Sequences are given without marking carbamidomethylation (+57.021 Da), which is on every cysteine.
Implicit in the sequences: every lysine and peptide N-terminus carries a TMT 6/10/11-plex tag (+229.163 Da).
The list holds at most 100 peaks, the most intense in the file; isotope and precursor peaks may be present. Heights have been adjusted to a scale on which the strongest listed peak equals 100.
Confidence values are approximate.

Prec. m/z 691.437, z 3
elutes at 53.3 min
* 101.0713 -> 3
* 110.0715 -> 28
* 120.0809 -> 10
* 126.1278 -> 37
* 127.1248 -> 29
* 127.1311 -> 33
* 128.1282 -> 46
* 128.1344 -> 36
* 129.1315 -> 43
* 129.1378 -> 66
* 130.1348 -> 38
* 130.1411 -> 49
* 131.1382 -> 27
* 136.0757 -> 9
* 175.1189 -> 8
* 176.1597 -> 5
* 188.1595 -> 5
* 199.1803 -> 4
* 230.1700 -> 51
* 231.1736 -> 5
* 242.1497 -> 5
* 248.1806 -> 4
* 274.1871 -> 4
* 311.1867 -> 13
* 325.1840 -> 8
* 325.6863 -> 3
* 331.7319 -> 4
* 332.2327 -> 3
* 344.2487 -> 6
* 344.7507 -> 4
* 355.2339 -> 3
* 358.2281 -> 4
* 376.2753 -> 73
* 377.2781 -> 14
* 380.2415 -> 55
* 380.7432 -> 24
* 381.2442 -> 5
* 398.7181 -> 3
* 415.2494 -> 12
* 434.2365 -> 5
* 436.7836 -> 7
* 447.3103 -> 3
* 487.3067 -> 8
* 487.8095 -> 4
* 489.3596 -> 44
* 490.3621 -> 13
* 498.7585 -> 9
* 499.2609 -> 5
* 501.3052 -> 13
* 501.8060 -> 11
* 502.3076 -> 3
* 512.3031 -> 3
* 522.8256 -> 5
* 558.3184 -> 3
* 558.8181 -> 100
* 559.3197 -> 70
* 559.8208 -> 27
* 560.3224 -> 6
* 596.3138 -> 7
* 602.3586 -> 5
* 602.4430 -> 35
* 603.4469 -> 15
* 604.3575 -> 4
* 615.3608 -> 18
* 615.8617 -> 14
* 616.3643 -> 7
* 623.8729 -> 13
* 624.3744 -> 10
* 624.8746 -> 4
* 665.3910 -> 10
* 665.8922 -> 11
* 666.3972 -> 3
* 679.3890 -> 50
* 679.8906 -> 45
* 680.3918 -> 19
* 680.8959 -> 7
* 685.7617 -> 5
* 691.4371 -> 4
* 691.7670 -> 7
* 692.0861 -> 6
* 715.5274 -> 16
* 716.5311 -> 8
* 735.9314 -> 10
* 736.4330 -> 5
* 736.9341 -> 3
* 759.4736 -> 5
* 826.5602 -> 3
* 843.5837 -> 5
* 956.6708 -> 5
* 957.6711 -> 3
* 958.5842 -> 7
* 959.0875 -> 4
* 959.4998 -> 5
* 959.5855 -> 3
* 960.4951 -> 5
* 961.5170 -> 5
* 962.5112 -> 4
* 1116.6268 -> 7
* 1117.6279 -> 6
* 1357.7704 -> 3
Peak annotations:
ion	m/z
y1 +K	376.28
y2 +I	489.36
y3 +L	602.44
y4 +I	715.53
y5 +Q	843.58
y6 +L	956.67
b3 +GKD	759.47
b3 2+	380.24
b4 2+ +L	436.78
b5 2+ +E	501.31
b6 +D	1116.63
b6 2+	558.82
b7 2+ +L	615.36
b8 +Q	1357.77
b8 2+	679.39
b9 2+ +I	735.93
y5-NH3	826.56
parent-NH3 3+	685.76
parent 3+	691.44
int LQ	242.15
int LQI	355.23
imm. Q	101.07
tag ion	230.17
reporter	126.13
reporter	127.12
reporter	127.13
reporter	128.13
reporter	128.13
reporter	129.13
reporter	129.14
reporter	130.13
reporter	130.14
reporter	131.14
tag ion M+1	231.17
y1 M+1	377.28
b3 2+ M+1	380.74
b3 2+ M+2	381.24
y2 M+1	490.36
b5 2+ M+1	501.81
b5 2+ M+2	502.31
b6 2+ M+1	559.32
b6 2+ M+2	559.82
b6 2+ M+3	560.32
y3 M+1	603.45
b7 2+ M+1	615.86
b7 2+ M+2	616.36
b8 2+ M+1	679.89
b8 2+ M+2	680.39
b8 2+ M+3	680.90
parent 3+ M+1	691.77
y4 M+1	716.53
b9 2+ M+1	736.43
b9 2+ M+2	736.93
y6 M+1	957.67
b6 M+1	1117.63
Leading candidate: GKDLEDLQILIK (99%)
Monoisotopic mass: 2071.2861 Da
Intensity explained: 81%
Backbone bonds with an ion: 9 of 11
Source protein: Aconitate hydratase, mitochondrial (Aco2, Q99KI0)
Species: Mus musculus
Neutral mass: 2071.289 Da
Termini: one end was not made by the enzyme
Residues whose order the peaks leave open: G1-D3

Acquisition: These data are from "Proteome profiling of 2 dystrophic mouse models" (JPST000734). The sample under study is from Mus musculus. Experimental condition: strain: C57BL/6 background; material: tibialis anterior muscle; health: mixed: healthy and Duchenne muscular dystrophy models; multiplexed genotypes: wild type, mdx, mdx52 (3 mice each); fraction: IEF fraction 58. Cleaved with trypsin. Instrument: Q Exactive; fragmentation: HCD.